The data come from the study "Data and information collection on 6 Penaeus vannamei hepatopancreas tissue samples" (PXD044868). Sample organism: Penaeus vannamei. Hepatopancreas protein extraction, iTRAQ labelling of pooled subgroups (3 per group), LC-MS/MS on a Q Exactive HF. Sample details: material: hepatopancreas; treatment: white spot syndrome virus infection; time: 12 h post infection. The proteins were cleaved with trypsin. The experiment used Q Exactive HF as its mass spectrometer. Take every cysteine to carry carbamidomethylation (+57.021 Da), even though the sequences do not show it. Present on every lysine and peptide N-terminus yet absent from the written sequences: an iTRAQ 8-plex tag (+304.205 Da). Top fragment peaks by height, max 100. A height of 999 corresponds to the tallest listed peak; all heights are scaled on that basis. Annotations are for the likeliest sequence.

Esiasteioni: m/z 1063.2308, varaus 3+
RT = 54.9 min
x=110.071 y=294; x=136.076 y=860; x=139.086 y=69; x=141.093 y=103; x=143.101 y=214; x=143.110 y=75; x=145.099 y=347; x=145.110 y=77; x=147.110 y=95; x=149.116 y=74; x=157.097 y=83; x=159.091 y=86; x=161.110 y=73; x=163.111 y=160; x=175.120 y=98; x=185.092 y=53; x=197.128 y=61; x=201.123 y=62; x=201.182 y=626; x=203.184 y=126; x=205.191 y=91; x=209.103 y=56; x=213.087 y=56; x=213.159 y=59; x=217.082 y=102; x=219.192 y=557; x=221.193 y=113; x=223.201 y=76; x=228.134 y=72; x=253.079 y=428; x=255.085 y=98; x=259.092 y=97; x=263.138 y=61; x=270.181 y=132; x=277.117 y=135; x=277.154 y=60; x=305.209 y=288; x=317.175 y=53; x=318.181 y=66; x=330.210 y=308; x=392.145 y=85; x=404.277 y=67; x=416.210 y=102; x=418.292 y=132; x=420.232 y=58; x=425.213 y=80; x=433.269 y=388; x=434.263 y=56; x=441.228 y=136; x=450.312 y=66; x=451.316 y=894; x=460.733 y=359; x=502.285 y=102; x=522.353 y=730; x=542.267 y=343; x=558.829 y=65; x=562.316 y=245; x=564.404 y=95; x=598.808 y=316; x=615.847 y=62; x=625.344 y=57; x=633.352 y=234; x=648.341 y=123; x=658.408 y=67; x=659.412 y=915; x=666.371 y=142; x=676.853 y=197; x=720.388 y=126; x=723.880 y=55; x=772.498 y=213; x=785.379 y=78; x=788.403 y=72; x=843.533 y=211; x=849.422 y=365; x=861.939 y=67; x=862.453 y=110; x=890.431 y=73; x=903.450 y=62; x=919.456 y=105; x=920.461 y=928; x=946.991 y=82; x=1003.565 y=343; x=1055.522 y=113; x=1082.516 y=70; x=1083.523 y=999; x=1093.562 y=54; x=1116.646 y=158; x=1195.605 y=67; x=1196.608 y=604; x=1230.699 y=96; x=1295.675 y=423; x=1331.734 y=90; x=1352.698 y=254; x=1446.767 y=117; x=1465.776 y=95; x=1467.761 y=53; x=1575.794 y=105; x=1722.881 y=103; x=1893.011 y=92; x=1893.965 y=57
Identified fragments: y1 +K (451.316); y2 +A (522.353); y3 +H (659.412); y3^2+ (330.210); y4 +I (772.498); y5 +A (843.533); y6 +C (1003.565); y6^2+ (502.285); y7 +L (1116.646); y7^2+ (558.829); y8 +N (1230.699); y8^2+ (615.847); y9 +T (1331.734); y9^2+ (666.371); y10 +D (1446.767); y10^2+ (723.880); y11 +E (1575.794); y11^2+ (788.403); y12 +F (1722.881); y12^2+ (861.939); y14^2+ +GL (946.991); b1 +Q (433.269); b2 +E (562.316); b3 +A (633.352); b4 +S (720.388); b5 +E (849.422); b6 +A (920.461); b7 +Y (1083.523); b8 +L (1196.608); b9 +V (1295.675); b10 +G (1352.698); b11 +L (1465.776); a7 (1055.522); VG internal (157.097); HA internal (209.103); LV internal (213.159); SE internal (217.082); NL internal (228.134); LVG internal (270.181); FE internal (277.117); YL internal (277.154); GLF internal (318.181); FED internal (392.145); Imm-H (110.071); Imm-Y (136.076)
Top hit: QEASEAYLVGLFEDTNLCAIHAK - 99%
Modified residues: only the fixed ones; Molecular formula: C127[13C]14H223N35[15N]2O44S; Monoisotopic mass: 3186.6481 Da; Error: +7.1 ppm; Matched intensity: 61%; Observed mass: 3186.671 Da; Peptide ends: one end was not made by the enzyme